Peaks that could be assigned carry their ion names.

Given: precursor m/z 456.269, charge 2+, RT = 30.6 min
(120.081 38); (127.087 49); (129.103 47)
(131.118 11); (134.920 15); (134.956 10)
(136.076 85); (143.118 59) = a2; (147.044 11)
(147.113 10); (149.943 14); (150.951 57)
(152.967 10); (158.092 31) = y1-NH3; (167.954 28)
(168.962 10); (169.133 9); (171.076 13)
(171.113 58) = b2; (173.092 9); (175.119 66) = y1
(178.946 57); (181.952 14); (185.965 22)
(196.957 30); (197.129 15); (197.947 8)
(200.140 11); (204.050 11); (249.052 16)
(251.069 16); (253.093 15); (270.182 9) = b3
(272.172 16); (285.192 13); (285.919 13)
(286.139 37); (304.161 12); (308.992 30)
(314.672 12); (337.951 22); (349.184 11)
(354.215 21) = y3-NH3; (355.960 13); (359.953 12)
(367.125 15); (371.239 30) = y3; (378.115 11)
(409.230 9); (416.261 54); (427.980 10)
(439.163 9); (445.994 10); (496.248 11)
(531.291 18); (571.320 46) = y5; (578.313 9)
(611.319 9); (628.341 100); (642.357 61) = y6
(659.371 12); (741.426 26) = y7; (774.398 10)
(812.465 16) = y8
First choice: VAVAAEPVR (99%)
Modified residues: none
Chemical formula: C40H70N12O12
Intensity explained: 27%
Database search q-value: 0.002
Protein match: Uncharacterized protein (PTSG_05697, F2UAY7)
Residues: 308-316
Species: Salpingoeca rosetta
Neutral mass: 910.523 Da

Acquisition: Proteins were digested with trypsin.